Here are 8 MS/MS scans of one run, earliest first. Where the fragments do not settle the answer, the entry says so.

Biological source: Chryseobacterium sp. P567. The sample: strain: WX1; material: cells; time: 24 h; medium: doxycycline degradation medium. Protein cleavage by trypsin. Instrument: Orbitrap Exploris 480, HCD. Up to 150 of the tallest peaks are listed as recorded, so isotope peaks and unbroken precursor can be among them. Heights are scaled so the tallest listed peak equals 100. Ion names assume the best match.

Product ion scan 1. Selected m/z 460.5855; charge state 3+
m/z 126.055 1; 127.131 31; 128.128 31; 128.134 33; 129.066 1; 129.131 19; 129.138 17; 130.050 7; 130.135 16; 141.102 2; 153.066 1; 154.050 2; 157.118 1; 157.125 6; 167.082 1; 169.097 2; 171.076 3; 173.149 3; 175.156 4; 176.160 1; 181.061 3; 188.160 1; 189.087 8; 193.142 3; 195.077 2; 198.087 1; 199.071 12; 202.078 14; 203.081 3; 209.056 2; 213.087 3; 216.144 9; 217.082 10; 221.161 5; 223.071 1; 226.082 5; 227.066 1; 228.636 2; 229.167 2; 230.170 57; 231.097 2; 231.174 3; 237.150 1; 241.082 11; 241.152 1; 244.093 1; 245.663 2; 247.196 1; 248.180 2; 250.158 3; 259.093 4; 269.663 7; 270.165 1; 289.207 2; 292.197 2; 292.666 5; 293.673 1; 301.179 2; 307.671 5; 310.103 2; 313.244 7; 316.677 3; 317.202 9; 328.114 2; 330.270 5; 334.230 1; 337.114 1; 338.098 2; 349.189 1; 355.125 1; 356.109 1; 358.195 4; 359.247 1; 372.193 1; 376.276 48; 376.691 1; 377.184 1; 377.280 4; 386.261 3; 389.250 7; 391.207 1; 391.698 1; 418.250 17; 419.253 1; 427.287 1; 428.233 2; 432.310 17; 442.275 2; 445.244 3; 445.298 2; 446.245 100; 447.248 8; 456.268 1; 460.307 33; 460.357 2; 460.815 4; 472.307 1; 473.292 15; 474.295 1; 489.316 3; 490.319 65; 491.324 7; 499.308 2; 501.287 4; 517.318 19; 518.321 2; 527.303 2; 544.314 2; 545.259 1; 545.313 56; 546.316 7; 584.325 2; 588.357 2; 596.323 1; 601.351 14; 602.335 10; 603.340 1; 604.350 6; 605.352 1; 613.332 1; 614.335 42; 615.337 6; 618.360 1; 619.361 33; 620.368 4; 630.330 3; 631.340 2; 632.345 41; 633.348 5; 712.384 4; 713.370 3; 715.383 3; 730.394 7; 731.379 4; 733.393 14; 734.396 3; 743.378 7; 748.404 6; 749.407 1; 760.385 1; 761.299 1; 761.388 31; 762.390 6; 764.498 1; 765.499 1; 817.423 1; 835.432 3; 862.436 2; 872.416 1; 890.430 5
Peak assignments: 127.131 tag reporter, 128.128 tag reporter, 128.134 tag reporter, 129.131 tag reporter, 129.138 tag reporter, 130.135 tag reporter, 189.087 internal-SE-CO, 199.071 internal-SE-H2O, 217.082 internal-SE, 226.082 internal-EN-H2O, 230.170 whole tag, 231.097 internal-EE-CO, 231.174 whole tag isotope, 237.150 y2-NH3 2+, 241.082 internal-EE-H2O, 244.093 internal-EN, 245.663 y2 2+, 259.093 internal-EE, 289.207 a1, 301.179 y3-H2O 2+, 317.202 b1, 359.247 y1-NH3, 376.276 y1, 377.280 y1 isotope, 418.250 a2, 419.253 a2 isotope, 428.233 b2-H2O, 446.245 b2, 447.248 b2 isotope, 472.307 y2-H2O, 473.292 y2-NH3, 474.295 y2-NH3 isotope, 490.319 y2, 491.324 y2 isotope, 517.318 a3, 518.321 a3 isotope, 527.303 b3-H2O, 545.313 b3, 546.316 b3 isotope, 601.351 y3-H2O, 602.335 y3-NH3, 603.340 y3-NH3 isotope, 604.350 a4, 605.352 a4 isotope, 614.335 b4-H2O, 615.337 b4-H2O isotope, 619.361 y3, 620.368 y3 isotope, 632.345 b4, 633.348 b4 isotope, 730.394 y4-H2O, 731.379 y4-NH3, 733.393 a5, 734.396 a5 isotope, 743.378 b5-H2O, 748.404 y4, 749.407 y4 isotope, 761.388 b5, 762.390 b5 isotope, 817.423 y5-H2O, 835.432 y5, 862.436 a6, 872.416 b6-H2O, 890.430 b6
Best match: [TMT6plex]-SEVSEENK[TMT6plex]
Chance of being right: 0.98

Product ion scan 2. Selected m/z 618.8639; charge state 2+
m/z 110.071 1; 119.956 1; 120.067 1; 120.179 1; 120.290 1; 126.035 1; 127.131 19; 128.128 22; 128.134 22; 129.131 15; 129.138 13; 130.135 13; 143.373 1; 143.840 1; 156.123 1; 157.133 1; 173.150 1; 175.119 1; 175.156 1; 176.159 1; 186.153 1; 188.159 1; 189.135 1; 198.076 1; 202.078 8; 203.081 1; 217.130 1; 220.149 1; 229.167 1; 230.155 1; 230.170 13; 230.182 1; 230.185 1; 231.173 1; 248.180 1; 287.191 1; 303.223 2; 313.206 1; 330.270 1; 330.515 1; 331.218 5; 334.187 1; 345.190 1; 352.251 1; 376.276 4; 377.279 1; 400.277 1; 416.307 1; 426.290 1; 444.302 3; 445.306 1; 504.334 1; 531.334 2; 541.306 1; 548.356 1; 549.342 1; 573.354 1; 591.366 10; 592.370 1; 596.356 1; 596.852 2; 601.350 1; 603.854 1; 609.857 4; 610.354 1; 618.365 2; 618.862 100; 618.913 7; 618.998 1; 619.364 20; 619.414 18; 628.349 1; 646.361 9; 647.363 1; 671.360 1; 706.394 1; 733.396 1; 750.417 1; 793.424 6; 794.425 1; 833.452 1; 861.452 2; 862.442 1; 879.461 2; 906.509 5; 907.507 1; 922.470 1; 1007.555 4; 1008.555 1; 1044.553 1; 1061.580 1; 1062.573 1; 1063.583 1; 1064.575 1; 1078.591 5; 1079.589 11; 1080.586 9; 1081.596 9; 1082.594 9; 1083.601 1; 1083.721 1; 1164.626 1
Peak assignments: 127.131 tag reporter, 128.128 tag reporter, 128.134 tag reporter, 129.131 tag reporter, 129.138 tag reporter, 130.135 tag reporter, 230.170 whole tag, 231.173 whole tag isotope, 303.223 a1, 331.218 b1, 345.190 y4-NH3 2+, 376.276 y1, 377.279 y1 isotope, 416.307 a2, 426.290 b2-H2O, 444.302 b2, 445.306 b2 isotope, 504.334 y2, 531.334 b3, 573.354 y3-H2O, 591.366 y3, 592.370 y3 isotope, 609.857 prec-H2O 2+, 610.354 prec-H2O 2+ isotope, 618.365 a4, 618.862 prec 2+, 619.364 prec 2+ isotope, 628.349 b4-H2O, 646.361 b4, 647.363 b4 isotope, 706.394 y4, 733.396 b5, 793.424 y5, 794.425 y5 isotope, 833.452 a6, 861.452 b6, 906.509 y6, 907.507 y6 isotope
Best match: [TMT6plex]-TISDSQK[TMT6plex]
Chance of being right: 0.95

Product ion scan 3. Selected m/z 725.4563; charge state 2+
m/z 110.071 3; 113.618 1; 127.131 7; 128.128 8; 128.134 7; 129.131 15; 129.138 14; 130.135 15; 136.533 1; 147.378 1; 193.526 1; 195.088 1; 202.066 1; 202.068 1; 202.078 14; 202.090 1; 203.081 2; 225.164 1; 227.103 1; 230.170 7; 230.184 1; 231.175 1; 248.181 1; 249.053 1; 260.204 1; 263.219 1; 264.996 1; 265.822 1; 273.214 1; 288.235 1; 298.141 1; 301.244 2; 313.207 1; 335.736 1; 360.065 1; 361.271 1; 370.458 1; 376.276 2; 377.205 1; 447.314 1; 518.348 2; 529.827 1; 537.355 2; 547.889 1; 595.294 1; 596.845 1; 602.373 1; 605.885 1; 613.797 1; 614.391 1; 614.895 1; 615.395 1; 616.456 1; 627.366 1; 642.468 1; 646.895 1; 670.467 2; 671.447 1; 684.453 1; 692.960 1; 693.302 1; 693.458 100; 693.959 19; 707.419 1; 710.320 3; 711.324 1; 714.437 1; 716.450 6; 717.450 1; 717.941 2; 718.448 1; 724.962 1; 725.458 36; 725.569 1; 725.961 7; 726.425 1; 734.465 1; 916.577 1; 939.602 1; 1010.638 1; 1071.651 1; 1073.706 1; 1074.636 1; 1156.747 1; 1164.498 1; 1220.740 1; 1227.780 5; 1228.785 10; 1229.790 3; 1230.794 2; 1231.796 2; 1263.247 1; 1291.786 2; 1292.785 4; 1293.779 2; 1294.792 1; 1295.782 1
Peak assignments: 127.131 tag reporter, 128.128 tag reporter, 128.134 tag reporter, 129.131 tag reporter, 129.138 tag reporter, 130.135 tag reporter, 230.170 whole tag, 231.175 whole tag isotope, 376.276 y1, 377.205 b1, 447.314 y2, 518.348 y3, 537.355 y6 2+, 602.373 y4-NH3, 670.467 b2-CH4SO, 693.458 prec-CH4SO 2+, 693.959 prec-CH4SO 2+ isotope, 716.450 y5, 717.450 y5 isotope, 718.448 y5 2nd isotope, 725.458 prec 2+, 725.961 prec 2+ isotope, 734.465 b2, 939.602 b5-CH4SO, 1010.638 b6-CH4SO, 1073.706 y6, 1074.636 b6
Best match: [TMT6plex]-M[Oxidation]K[TMT6plex]PTAAK[TMT6plex]
Chance of being right: 0.90

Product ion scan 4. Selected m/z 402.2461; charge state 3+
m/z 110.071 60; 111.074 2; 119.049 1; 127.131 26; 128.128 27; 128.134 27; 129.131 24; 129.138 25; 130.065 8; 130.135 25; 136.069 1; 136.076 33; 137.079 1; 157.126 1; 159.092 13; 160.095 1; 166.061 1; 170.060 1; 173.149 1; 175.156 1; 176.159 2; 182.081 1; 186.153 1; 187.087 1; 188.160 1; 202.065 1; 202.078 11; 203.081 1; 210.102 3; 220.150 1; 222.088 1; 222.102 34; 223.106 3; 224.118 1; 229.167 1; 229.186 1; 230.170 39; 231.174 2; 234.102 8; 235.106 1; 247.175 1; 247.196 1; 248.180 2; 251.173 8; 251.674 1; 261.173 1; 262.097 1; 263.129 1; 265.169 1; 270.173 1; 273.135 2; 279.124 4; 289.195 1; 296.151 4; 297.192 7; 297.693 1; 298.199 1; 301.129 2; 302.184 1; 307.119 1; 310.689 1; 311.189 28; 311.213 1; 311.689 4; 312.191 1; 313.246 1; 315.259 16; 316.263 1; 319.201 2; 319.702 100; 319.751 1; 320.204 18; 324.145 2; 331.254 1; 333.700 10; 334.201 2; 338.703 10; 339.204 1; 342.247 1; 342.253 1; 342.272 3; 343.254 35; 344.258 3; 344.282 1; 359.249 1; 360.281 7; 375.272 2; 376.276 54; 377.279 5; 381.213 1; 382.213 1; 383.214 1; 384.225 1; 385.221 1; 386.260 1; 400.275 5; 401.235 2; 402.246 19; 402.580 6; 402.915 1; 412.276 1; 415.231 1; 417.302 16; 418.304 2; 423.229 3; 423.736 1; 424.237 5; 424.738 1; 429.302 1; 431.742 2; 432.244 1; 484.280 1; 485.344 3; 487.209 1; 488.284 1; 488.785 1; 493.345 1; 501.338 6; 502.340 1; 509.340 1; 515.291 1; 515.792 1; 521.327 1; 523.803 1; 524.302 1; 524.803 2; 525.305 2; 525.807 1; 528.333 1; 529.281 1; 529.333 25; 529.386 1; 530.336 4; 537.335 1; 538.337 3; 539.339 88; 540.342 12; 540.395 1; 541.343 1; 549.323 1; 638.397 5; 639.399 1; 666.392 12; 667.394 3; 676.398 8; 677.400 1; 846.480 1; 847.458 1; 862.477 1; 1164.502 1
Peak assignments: nothing assigned
Best match: unidentified

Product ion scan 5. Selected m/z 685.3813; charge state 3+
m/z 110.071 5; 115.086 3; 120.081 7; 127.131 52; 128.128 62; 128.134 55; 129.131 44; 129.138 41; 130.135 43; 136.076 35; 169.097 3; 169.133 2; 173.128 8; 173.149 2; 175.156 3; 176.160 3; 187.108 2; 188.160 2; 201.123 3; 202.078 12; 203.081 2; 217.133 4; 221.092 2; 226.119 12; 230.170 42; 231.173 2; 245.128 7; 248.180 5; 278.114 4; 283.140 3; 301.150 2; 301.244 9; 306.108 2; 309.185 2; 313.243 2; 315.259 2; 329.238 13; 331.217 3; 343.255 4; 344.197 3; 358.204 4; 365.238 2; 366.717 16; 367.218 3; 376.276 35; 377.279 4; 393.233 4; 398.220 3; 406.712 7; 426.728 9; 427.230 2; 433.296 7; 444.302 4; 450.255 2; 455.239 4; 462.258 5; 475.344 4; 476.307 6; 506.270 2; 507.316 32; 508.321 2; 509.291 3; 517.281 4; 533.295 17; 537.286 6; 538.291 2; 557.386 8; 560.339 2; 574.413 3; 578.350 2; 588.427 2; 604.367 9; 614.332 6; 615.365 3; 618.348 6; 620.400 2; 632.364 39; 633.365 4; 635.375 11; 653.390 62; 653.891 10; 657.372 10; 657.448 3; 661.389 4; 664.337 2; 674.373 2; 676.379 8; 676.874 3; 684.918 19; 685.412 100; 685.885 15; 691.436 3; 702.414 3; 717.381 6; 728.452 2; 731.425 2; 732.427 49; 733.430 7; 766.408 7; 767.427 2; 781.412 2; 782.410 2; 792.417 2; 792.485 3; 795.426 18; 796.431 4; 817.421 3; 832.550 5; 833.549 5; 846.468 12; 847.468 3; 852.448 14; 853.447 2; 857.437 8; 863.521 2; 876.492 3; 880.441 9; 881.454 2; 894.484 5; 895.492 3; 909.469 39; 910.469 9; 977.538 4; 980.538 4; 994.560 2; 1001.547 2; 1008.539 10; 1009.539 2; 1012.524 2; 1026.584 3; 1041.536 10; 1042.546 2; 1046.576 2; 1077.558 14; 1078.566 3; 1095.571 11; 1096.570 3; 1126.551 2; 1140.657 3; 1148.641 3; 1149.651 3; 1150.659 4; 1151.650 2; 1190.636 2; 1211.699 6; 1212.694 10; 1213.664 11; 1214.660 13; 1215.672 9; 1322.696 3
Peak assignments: 127.131 tag reporter, 128.128 tag reporter, 128.134 tag reporter, 129.131 tag reporter, 129.138 tag reporter, 130.135 tag reporter, 136.076 immonium Y, 169.097 internal-VS-H2O, 173.128 internal-SI-CO, 187.108 internal-VS, 201.123 internal-SI, 221.092 internal-YG, 226.119 internal-PQ, 230.170 whole tag, 231.173 whole tag isotope, 278.114 internal-YGG, 301.150 internal-GGVS, 331.217 b1, 358.204 y4-NH3 2+, 366.717 y4 2+, 367.218 y4 2+ isotope, 376.276 y1, 377.279 y1 isotope, 462.258 b2, 507.316 y2, 508.321 y2 isotope, 533.295 b3, 604.367 a4, 618.348 y3-NH3, 632.364 b4, 633.365 b4 isotope, 635.375 y3, 732.427 y4, 733.430 y4 isotope, 767.427 a5, 795.426 b5, 796.431 b5 isotope, 846.468 y5, 847.468 y5 isotope, 852.448 b6, 853.447 b6 isotope, 909.469 b7, 910.469 b7 isotope, 980.538 a8, 1008.539 b8, 1009.539 b8 isotope, 1046.576 y7, 1077.558 b9-H2O, 1078.566 b9-H2O isotope, 1095.571 b9, 1096.570 b9 isotope, 1190.636 b10-H2O, 1322.696 b11
Best match: [TMT6plex]-TMAVYGGVSINPQMK[TMT6plex]
Chance of being right: 0.90

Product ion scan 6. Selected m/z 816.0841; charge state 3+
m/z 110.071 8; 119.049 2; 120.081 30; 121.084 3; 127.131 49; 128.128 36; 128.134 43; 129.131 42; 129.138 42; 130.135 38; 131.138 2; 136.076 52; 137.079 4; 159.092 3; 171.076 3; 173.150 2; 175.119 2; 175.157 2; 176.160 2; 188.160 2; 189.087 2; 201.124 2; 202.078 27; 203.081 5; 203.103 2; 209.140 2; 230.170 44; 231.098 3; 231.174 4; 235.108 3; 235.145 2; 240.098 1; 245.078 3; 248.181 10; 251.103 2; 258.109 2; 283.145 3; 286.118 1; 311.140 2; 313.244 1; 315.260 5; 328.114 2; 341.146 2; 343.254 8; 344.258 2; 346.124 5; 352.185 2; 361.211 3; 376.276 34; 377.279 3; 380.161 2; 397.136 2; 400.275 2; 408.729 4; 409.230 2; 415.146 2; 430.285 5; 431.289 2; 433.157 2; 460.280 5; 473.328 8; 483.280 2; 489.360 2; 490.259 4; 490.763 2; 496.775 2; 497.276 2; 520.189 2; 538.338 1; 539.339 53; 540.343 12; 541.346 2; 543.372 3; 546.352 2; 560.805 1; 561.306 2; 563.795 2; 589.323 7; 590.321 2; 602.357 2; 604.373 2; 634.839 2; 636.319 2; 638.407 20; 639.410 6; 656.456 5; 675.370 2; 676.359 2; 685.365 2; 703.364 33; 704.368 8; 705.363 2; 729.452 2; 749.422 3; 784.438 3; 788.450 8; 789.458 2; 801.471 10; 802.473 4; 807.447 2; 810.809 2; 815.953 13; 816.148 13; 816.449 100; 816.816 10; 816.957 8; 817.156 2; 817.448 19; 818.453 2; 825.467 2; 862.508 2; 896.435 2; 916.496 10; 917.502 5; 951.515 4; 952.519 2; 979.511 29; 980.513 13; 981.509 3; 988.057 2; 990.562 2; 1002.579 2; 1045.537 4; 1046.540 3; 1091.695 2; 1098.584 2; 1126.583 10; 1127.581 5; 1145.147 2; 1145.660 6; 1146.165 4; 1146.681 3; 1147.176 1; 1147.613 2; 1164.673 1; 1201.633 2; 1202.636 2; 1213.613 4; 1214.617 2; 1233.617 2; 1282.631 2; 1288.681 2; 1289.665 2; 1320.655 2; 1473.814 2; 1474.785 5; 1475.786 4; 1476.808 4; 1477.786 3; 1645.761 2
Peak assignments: 120.081 immonium F, 121.084 immonium F isotope, 127.131 tag reporter, 128.128 tag reporter, 128.134 tag reporter, 129.131 tag reporter, 129.138 tag reporter, 130.135 tag reporter, 131.138 tag reporter, 136.076 immonium Y, 137.079 immonium Y isotope, 171.076 internal-ST-H2O, 189.087 internal-ST, 203.103 internal-TE-CO, 230.170 whole tag, 231.098 internal-TE, 231.174 whole tag isotope, 235.108 internal-FS, 245.078 internal-ED, 283.145 internal-YF-CO, 311.140 internal-YF, 328.114 internal-TED-H2O, 346.124 internal-TED, 361.211 b1, 376.276 y1, 377.279 y1 isotope, 433.157 internal-STED, 460.280 b2, 539.339 y2, 540.343 y2 isotope, 541.346 y2 2nd isotope, 589.323 b3, 590.321 b3 isotope, 638.407 y3, 639.410 y3 isotope, 675.370 a4, 703.364 b4, 704.368 b4 isotope, 784.438 y4-NH3, 801.471 y4, 802.473 y4 isotope, 916.496 y5, 917.502 y5 isotope, 951.515 a6, 952.519 a6 isotope, 979.511 b6, 980.513 b6 isotope, 981.509 b6 2nd isotope, 1045.537 y6, 1046.540 y6 isotope, 1098.584 a7, 1126.583 b7, 1127.581 b7 isotope, 1213.613 b8, 1214.617 b8 isotope, 1233.617 y8, 1282.631 b9-H2O, 1320.655 y9, 1645.761 b12
Best match: [TMT6plex]-MVENLYFSSTEDYVYK[TMT6plex]
Chance of being right: 0.90

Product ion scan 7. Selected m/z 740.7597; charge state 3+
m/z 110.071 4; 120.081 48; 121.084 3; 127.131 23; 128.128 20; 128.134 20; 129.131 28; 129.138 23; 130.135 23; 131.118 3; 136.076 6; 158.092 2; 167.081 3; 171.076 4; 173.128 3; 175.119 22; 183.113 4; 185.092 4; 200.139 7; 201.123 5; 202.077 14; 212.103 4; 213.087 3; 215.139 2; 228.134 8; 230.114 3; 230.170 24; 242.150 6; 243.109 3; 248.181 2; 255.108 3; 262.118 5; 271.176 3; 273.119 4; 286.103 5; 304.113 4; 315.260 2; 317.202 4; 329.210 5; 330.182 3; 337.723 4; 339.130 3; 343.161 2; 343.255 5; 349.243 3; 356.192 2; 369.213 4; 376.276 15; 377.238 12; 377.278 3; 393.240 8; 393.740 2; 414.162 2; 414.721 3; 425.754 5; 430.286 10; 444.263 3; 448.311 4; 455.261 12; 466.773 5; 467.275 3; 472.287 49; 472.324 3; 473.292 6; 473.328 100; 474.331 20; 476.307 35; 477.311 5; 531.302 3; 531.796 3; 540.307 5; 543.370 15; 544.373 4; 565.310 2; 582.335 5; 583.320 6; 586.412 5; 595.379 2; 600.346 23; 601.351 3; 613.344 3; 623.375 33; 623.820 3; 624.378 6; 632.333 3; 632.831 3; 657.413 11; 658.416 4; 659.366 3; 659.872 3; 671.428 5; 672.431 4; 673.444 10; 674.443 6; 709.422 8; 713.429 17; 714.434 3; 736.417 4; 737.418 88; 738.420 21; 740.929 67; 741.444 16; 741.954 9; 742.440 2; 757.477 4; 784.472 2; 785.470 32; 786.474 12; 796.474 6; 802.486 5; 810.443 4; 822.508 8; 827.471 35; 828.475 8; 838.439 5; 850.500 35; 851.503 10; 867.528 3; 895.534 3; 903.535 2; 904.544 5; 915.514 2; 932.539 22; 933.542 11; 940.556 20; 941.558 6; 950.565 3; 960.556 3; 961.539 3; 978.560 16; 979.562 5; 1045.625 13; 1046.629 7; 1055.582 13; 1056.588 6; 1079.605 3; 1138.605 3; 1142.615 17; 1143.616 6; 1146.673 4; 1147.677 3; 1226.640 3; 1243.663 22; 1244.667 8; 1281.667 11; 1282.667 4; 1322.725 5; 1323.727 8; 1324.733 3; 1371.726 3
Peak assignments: 120.081 immonium F, 121.084 immonium F isotope, 127.131 tag reporter, 128.128 tag reporter, 128.134 tag reporter, 129.131 tag reporter, 129.138 tag reporter, 130.135 tag reporter, 230.170 whole tag, 255.108 internal-TNG-H2O, 273.119 internal-TNG, 317.202 b1, 356.192 internal-INQ, 376.276 y1, 377.278 y1 isotope, 430.286 b2, 473.328 y2, 474.331 y2 isotope, 543.370 b3, 544.373 b3 isotope, 586.412 y3, 657.413 b4, 658.416 b4 isotope, 673.444 y4, 674.443 y4 isotope, 757.477 a5, 784.472 y5-H2O, 785.470 b5, 786.474 b5 isotope, 802.486 y5, 903.535 y6, 904.544 a6, 915.514 b6-NH3, 932.539 b6, 933.542 b6 isotope, 960.556 y7, 1045.625 b7, 1046.629 b7 isotope, 1146.673 b8, 1147.677 b8 isotope
Best match: [TMT6plex]-SLINQFLTNGTESIPK[TMT6plex]
Chance of being right: 0.99

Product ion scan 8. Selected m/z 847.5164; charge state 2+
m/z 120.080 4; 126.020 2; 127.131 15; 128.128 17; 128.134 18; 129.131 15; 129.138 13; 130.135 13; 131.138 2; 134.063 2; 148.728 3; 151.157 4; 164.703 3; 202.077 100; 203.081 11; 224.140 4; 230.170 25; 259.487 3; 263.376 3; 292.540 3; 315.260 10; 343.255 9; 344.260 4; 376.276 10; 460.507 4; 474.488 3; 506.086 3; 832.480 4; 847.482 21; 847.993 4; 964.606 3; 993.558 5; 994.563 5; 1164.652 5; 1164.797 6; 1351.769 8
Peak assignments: nothing assigned
Best match: unidentified